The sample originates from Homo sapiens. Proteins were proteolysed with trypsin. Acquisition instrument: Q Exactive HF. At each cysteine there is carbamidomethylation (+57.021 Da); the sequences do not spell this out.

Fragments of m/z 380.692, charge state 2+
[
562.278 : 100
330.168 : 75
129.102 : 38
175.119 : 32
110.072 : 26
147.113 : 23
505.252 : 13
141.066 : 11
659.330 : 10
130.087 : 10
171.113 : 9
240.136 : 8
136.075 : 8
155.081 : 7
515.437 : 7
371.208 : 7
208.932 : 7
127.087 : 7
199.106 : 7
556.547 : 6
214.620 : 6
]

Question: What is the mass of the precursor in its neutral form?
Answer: The m/z less the proton mass (1.00728), all multiplied by 2, is 759.369 Da.

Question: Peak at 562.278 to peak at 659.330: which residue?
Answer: The spacing of 97.052 matches proline (P), whose residue mass is 97.053.

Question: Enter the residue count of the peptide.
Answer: Its length is 7 residues.

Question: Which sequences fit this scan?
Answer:
* TPGGLCR, 98%

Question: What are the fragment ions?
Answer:
* 562.278 = y5+
* 330.168 = y6++
* 175.119 = y1+
* 505.252 = y4+
* 659.330 = y6+
* 171.113 = a2+
* 155.081 = internal PG
* 127.087 = internal PG-CO
* 199.106 = b2+

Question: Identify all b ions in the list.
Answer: b2.